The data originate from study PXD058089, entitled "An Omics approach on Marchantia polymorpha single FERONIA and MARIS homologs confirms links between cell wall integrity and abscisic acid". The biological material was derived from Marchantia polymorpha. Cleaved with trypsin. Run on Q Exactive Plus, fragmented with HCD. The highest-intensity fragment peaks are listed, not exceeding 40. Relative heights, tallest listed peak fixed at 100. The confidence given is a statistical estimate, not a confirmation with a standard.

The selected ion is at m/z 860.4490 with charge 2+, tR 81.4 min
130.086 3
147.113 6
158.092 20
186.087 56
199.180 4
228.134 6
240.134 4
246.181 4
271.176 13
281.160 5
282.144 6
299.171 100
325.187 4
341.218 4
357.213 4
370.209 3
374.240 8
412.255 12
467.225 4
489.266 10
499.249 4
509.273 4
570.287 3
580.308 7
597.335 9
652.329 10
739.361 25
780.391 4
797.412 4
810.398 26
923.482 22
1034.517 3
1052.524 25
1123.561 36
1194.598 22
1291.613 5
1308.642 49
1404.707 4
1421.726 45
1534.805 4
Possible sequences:
- NAIINAAELASYDQVK, 0.99
Modifications: none; Elemental formula: C75H122N20O26; Theoretical neutral mass: 1718.8839 Da; Precursor neutral mass: 1718.883 Da; Order not shown by the fragments: N1-A2
Peak identities: 299.171 b(3); 186.087 b(2); 1308.642 y(12); 1421.726 y(13); 1123.561 y(10); 810.398 y(7); 1052.524 y(9); 739.361 y(6); 1194.598 y(11); 923.482 y(8); 158.092 a(2); 271.176 a(3); 412.255 b(4); 652.329 y(5); 489.266 y(4); 597.335 b(6); 374.240 y(3); 580.308 b(6)-NH3; 282.144 b(3)-NH3; 147.113 y(1); 228.134 int IN; 281.160 b(3)-H2O; 1291.613 y(12)-NH3; 246.181 y(2); 509.273 b(5)-NH3; 341.218 int IIN; 1404.707 y(13)-NH3; 1534.805 y(14); 357.213 y(3)-NH3; 797.412 b(8); 780.391 b(8)-NH3; 370.209 int INAA; 1034.517 y(9)-H2O; 130.086 y(1)-NH3